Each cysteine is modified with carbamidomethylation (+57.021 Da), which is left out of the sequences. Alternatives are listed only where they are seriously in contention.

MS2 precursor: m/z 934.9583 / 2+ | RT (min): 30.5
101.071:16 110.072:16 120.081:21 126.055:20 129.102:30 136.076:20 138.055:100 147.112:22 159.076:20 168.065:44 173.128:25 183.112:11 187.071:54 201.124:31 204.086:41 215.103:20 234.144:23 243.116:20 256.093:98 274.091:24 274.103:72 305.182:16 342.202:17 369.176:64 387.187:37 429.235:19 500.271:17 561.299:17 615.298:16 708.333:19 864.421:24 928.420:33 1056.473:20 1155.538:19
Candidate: DASLLDVVQGYM(+15.99)QQASK
Match confidence: very high, 99%
PTMs: oxidation on M12; Formula: C79H129N21O29S; Cleavages seen: 13 of 16; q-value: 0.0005
Fragment ions: 101.07 is imm. Q, 129.10 is y1-H2O, 136.08 is imm. Y, 147.11 is y1, 159.08 is a2, 173.13 is int. SL-CO, 183.11 is int. SL-H2O, 187.07 is b2, 201.12 is int. SL, 215.10 is int. DV, 234.14 is y2, 256.09 is b3-H2O, 274.10 is b3, 305.18 is y3, 342.20 is int. LLD, 369.18 is b4-H2O, 387.19 is b4, 429.24 is int. SLLD, 500.27 is b5, 561.30 is y5, 615.30 is b6, 708.33 is y6, 864.42 is y8-CH4SO, 928.42 is y8, 1056.47 is y9, 1155.54 is y10

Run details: Organism of origin: Equus caballus. Sample conditions: material: synovial fluid; extract: ProteoMiner depleted. Enzyme: trypsin. These spectra were measured on Q Exactive.